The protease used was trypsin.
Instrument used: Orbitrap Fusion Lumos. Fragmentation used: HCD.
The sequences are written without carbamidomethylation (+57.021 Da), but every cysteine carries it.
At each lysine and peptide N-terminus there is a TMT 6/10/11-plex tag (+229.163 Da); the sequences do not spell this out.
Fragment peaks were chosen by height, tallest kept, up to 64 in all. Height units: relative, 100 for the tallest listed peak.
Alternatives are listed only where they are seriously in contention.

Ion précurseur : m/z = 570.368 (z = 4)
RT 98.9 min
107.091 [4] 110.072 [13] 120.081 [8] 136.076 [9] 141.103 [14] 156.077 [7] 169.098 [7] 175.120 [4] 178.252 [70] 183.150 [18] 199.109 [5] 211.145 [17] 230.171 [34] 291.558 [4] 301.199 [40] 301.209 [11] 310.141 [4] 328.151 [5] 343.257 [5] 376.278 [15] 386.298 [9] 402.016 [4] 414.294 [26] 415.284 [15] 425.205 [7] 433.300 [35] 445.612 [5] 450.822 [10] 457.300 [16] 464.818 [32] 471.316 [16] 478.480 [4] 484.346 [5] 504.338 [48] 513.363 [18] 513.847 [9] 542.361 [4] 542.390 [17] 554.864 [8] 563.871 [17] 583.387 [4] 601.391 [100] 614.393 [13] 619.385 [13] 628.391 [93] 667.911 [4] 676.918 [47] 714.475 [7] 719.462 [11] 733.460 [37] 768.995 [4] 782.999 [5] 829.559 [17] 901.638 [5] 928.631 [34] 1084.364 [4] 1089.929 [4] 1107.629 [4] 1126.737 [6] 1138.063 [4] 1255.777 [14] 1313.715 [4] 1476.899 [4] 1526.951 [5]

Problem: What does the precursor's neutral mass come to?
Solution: 2277.443 Da = 4 × (m/z − 1.00728).

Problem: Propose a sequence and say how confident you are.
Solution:
* KLEVPTEPLVIPAGK [near certain]

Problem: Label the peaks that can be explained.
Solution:
- internal PA-CO, 141.103
- internal PA, 169.098
- internal PL-CO, 183.150
- internal PT, 199.109
- internal PL, 211.145
- tag ion, 230.171
- y4^2+, 301.199
- internal PTE-H2O, 310.141
- internal PTE, 328.151
- y1, 376.278
- b3^2+, 415.284
- internal PTEP, 425.205
- y2, 433.300
- b4^2+, 464.818
- y3, 504.338
- b6-H2O^2+, 554.864
- b6^2+, 563.871
- y4, 601.391
- b7-H2O^2+, 619.385
- b7^2+, 628.391
- b8-H2O^2+, 667.911
- b8^2+, 676.918
- y5, 714.475
- b9^2+, 733.460
- b10^2+, 782.999
- b3, 829.559
- b4, 928.631
- b6, 1126.737
- b7, 1255.777

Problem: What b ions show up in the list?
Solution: b3, b4, b6, b7, b8, b9 and b10.

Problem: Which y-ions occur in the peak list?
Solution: y1, y2, y3, y4 and y5.

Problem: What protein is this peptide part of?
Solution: DUF881 domain-containing protein (Dhaf_0147, B8FZD2), residues 208 to 222.

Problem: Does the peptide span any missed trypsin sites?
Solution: 1 skipped, after K1.